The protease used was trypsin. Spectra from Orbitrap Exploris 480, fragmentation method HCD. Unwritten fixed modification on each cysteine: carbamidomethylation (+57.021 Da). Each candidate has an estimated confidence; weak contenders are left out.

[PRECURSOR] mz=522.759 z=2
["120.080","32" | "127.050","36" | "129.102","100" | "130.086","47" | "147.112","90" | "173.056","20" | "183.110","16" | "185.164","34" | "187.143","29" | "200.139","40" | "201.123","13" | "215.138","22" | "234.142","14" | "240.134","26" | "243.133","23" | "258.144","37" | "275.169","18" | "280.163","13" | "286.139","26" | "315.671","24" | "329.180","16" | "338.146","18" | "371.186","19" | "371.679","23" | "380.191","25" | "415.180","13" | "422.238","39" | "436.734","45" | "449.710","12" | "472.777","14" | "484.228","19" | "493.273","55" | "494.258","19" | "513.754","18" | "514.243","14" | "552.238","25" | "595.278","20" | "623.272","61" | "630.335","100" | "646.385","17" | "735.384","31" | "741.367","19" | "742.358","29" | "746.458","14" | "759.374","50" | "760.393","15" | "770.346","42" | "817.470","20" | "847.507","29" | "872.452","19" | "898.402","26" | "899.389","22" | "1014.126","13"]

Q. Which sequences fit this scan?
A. GDIEHAFQK
How sure: 0.99

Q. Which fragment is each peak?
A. [(120.08, "immonium F"), (129.10, "y1-H2O"), (130.09, "y1-NH3"), (147.11, "y1"), (173.06, "b2"), (215.14, "int IE-CO"), (243.13, "int IE"), (258.14, "a3"), (275.17, "y2"), (286.14, "b3"), (315.67, "y5++"), (338.15, "int EHA"), (371.19, "y6-H2O++"), (371.68, "y6-NH3++"), (380.19, "y6++"), (415.18, "b4"), (422.24, "y3"), (436.73, "y7++"), (449.71, "b8++"), (484.23, "int HAFQ"), (493.27, "y4"), (513.75, "prec-H2O++"), (514.24, "prec-NH3++"), (552.24, "b5"), (595.28, "a6"), (623.27, "b6"), (630.34, "y5"), (741.37, "y6-H2O"), (742.36, "y6-NH3"), (759.37, "y6"), (770.35, "b7"), (872.45, "y7"), (898.40, "b8")]